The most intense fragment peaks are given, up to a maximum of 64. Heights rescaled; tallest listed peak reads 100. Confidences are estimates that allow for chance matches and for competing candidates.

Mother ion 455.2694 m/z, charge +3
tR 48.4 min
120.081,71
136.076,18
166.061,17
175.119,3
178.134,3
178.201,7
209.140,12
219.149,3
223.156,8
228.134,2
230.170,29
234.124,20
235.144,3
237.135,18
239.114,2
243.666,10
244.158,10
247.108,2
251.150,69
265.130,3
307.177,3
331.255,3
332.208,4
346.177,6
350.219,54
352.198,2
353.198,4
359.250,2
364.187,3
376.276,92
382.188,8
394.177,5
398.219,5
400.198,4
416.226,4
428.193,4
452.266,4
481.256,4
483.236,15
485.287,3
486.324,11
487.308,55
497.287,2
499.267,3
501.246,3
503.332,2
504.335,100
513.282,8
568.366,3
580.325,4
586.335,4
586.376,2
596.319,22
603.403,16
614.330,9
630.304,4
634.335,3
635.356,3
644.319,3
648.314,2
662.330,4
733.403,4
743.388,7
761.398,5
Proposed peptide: IHVYTFVQK(+229.16)
Probability: 99%
Mods: a TMT 6/10/11-plex tag on K9 | Intensity explained: 79% | Bonds covered: 7 of 8 | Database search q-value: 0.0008 | From protein: Ectonucleoside triphosphate diphosphohydrolase 5 (Entpd5, Q9WUZ9) | Residues: 61-69 | Species: Mus musculus | Precursor neutral mass: 1362.786 Da | Residues whose order the peaks leave open: I1-H2
What each peak is: y2 504.335; y1 376.276; imm F 120.081; b2 251.150; y2-NH3 487.308; b3 350.219; tag ion 230.170; b5-H2O 596.319; imm Y 136.076; internal HV 237.135; y3 603.403; internal HV-CO 209.140; y2-H2O 486.324; y2-NH3²⁺ 244.158; b5 614.330; a2 223.156; b4 513.282; b6-H2O 743.388; internal VYT-H2O 346.177; b6 761.398; a5 586.335; a6 733.403; b3-H2O 332.208; internal HVY 400.198; internal VYT 364.187; internal HVYT 501.246; a4 485.287; internal VQ 228.134; y1-NH3 359.250; y3-NH3 586.376

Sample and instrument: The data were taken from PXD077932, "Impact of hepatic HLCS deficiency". Source species: Mus musculus. Sample conditions: run type: fraction series; material: liver; genotype: Hlcs floxed; time: 24 h fasted; tmt mix: eGFP-injected control and iCre-injected Hlcs liver knockout; fraction: 7. Protease for the digest: trypsin. Peptides were fragmented with HCD and the spectra were recorded on Orbitrap Fusion Lumos.